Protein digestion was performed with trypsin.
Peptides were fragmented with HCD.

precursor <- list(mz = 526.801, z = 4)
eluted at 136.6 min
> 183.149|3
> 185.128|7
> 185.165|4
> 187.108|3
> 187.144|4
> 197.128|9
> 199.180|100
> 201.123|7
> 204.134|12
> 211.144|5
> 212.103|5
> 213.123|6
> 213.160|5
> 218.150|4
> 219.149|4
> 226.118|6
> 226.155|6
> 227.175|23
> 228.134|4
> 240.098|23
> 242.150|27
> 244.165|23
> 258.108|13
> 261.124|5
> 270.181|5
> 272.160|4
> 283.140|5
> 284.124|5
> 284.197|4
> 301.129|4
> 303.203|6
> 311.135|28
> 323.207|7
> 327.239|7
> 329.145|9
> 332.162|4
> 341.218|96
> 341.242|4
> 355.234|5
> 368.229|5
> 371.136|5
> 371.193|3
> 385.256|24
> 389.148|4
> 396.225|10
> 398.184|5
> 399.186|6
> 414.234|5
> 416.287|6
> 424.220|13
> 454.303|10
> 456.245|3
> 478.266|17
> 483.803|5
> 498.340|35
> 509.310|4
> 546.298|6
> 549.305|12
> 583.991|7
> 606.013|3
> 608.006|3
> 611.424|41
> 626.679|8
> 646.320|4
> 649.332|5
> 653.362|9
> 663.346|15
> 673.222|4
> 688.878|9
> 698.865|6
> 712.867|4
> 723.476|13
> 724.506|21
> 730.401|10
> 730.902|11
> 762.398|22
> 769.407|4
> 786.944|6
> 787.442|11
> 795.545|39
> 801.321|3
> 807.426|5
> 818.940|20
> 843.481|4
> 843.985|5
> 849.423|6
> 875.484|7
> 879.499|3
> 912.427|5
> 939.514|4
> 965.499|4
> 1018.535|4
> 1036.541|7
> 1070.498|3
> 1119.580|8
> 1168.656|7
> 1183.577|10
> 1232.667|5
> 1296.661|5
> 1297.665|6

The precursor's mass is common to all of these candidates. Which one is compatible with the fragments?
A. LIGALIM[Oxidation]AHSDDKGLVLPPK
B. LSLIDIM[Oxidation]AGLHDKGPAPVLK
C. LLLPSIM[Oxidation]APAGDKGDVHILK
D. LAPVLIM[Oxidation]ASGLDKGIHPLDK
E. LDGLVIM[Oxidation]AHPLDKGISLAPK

Option A. Ion types: b and y; matched: 18 for A, 3 for B, 6 for C, 2 for D and 2 for E.

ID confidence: confident, 99%
Interpreted peaks: y2 = 244.17, y3 = 341.22, y4 = 454.30, y7 = 723.48, y9^2+ = 483.80, y11 = 1168.66, y12^2+ = 653.36, y13^2+ = 688.88, y14^2+ = 762.40, y15^2+ = 818.94, y15^3+ = 546.30, y16^2+ = 875.48, y16^3+ = 583.99, y18^2+ = 939.51, y18^3+ = 626.68, b2 = 227.18, b3 = 284.20, b4 = 355.23, y2-H2O = 226.16, y3-H2O = 323.21, y14-CH4SO^2+ = 730.40, y15-CH4SO^2+ = 786.94, y16-CH4SO^2+ = 843.48, a2 = 199.18, a4 = 327.24, int. IGA = 242.15, int. GLV = 270.18, int. IM[Oxidation]A = 332.16, int. DKGL = 414.23, y14-CH4SO^2+ iso1 = 730.90, y15-CH4SO^2+ iso1 = 787.44, y16-CH4SO^2+ iso1 = 843.99